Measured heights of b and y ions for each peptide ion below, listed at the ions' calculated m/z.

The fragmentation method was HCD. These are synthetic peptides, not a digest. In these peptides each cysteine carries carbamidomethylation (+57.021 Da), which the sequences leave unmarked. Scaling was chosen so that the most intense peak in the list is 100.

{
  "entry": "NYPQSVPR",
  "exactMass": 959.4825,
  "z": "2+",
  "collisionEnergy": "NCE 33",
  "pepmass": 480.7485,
  "peaks": [[175.1190,1,"y1"],[272.1717,7,"y2"],[278.1135,3,"b2"],[342.1954,41,"y6(2+)"],[371.2401,2,"y3"],[375.1663,2,"b3"],[423.7271,1,"y7(2+)"],[458.2722,24,"y4"],[586.3307,20,"y5"],[683.3835,100,"y6"]]
}

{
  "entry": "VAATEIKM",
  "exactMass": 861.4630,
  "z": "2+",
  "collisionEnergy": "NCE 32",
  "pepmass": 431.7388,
  "peaks": [[150.0583,22,"y1"],[171.1128,100,"b2"],[242.1499,8,"b3"],[278.1533,97,"y2"],[311.1674,2,"y5(2+)"],[343.1976,2,"b4"],[391.2374,35,"y3"],[520.2800,13,"y4"],[621.3276,22,"y5"],[692.3647,48,"y6"],[763.4019,51,"y7"]]
}

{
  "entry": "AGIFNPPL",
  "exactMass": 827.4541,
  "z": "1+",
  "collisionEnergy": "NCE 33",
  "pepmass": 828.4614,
  "peaks": [[229.1547,23,"y2"],[242.1499,4,"b3"],[326.2074,100,"y3"],[389.2183,1,"b4"],[440.2504,4,"y4"],[503.2613,2,"b5"],[600.3140,3,"b6"]]
}

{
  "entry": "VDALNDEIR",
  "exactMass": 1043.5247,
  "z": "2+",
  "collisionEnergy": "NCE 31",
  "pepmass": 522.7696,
  "peaks": [[175.1190,13,"y1"],[215.1026,61,"b2"],[286.1397,46,"b3"],[288.2030,12,"y2"],[380.2034,2,"y6(2+)"],[417.2456,17,"y3"],[532.2725,21,"y4"],[646.3155,100,"y5"],[759.3995,45,"y6"],[830.4366,78,"y7"],[945.4636,64,"y8"]]
}

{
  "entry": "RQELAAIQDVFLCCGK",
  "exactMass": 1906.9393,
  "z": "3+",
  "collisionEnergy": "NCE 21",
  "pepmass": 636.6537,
  "peaks": [[147.1128,2,"y1"],[204.1343,3,"y2"],[299.6690,2,"b5(2+)"],[319.1435,1,"y5(2+)"],[335.1876,10,"b6(2+)"],[364.1649,7,"y3"],[391.7296,19,"b7(2+)"],[392.6777,9,"y6(2+)"],[442.2119,4,"y7(2+)"],[455.7589,7,"b8(2+)"],[499.7253,2,"y8(2+)"],[513.2723,35,"b9(2+)"],[524.1956,29,"y4"],[527.2936,5,"b4"],[562.8066,24,"b10(2+)"],[563.7546,12,"y9(2+)"],[598.3307,13,"b5"],[620.2966,4,"y10(2+)"],[636.3408,100,"b11(2+)"],[637.2796,32,"y5"],[669.3679,58,"b6"],[692.8828,3,"b12(2+)"],[782.4519,36,"b7"],[784.3480,66,"y6"],[883.4164,11,"y7"],[910.5105,6,"b8"],[998.4434,27,"y8"],[1025.5375,19,"b9"],[1124.6058,7,"b10"],[1126.5020,10,"y9"],[1271.6743,2,"b11"]]
}

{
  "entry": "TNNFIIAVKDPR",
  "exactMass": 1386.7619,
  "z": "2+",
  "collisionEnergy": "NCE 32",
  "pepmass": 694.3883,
  "peaks": [[175.1190,7,"y1"],[216.0979,8,"b2"],[272.1717,100,"y2"],[330.1408,7,"b3"],[477.2092,10,"b4"],[590.2933,4,"b5"],[614.3621,2,"y5"],[685.3992,7,"y6"],[703.3774,1,"b6"],[774.4145,1,"b7"],[798.4832,12,"y7"],[911.5673,7,"y8"],[1058.6357,3,"y9"],[1116.6047,10,"b10"],[1172.6786,2,"y10"]]
}